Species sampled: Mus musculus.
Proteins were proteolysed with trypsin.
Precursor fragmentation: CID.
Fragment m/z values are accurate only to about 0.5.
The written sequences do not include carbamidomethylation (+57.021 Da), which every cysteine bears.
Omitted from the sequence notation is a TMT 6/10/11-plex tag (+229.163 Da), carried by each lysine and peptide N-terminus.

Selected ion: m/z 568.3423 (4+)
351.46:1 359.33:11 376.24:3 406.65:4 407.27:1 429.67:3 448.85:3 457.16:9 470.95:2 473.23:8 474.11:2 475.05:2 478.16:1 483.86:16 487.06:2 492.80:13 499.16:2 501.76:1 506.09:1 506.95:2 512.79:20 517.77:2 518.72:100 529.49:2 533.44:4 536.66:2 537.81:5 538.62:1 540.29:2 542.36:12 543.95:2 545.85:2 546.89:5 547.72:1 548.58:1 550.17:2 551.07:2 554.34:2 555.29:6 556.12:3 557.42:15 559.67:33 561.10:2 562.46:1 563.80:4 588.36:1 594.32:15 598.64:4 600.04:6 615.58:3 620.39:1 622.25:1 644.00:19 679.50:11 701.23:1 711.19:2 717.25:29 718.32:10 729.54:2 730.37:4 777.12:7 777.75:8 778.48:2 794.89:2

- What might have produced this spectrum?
  ENPNQTAVIKPFPK (almost certain, 99%)

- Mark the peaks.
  [(376.24, "y1 +K"), (717.25, "y4 +PFP"), (644.00, "y7^2 +VIK"), (679.50, "y8^2 +A"), (492.80, "b7^2"), (483.86, "b7-H2O^2"), (473.23, "y2 or b2"), (542.36, "b8^2 or a3"), (718.32, "y4 13C")]

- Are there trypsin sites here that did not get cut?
  None present.